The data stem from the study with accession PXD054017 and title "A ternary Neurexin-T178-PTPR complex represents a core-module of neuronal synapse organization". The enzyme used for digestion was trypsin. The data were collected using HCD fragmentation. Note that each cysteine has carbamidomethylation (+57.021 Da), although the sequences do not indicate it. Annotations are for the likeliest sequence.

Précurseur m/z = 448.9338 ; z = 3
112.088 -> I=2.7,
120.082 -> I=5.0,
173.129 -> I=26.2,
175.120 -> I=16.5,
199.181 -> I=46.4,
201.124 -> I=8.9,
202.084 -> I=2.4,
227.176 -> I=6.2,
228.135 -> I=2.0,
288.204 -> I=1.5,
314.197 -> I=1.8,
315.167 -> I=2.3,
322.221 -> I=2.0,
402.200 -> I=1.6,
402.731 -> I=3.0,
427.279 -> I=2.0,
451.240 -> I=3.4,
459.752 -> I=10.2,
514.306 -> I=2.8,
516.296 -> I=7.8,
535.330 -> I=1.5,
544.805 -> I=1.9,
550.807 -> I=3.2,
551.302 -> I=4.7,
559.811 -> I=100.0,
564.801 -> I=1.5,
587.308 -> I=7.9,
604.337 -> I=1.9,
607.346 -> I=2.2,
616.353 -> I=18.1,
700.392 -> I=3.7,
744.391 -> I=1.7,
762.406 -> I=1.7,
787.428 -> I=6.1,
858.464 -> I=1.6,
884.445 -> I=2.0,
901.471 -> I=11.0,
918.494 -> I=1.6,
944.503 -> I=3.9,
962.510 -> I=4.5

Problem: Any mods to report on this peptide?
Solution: None to report.

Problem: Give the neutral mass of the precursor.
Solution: First m/z − 1.00728, then × 3: 1343.780 Da.

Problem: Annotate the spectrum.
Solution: 175.120 y1 +R | 604.337 y4 +CLR | 402.731 y6²⁺ +SL | 918.494 y7 +N | 459.752 y7²⁺ | 516.296 y8²⁺ +L | 559.811 y9²⁺ +S | 616.353 y10²⁺ +I | 227.176 b2 +LI | 314.197 y2-NH3 | 427.279 y3-NH3 | 587.308 y4-NH3 | 700.392 y5-NH3 | 787.428 y6-NH3 | 451.240 y7-NH3²⁺ | 550.807 y9-H2O²⁺ | 551.302 y9-NH3²⁺ | 607.346 y10-H2O²⁺ | 199.181 a2 | 173.129 int(IS-CO) | 201.124 int(IS) | 202.084 int(NS) | 228.135 int(LN) | 315.167 int(SLN) | 402.200 int(SLNS) | 112.088 imm(R-NH3)

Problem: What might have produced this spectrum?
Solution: LISLNSLCLRR (99%)

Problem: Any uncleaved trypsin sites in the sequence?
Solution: Missed cleavages: 1; C-terminal to R10.

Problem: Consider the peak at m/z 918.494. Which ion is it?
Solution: The peak at m/z 918.494 is y7: the last 7 residues (NSLCLRR), charge 1+.

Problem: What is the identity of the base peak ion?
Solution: The peak at m/z 559.811 is assigned to y9²⁺, which represents the last 9 residues (SLNSLCLRR), charge 2+.

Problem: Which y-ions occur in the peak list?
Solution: y1, y4, y6, y7, y8, y9 and y10.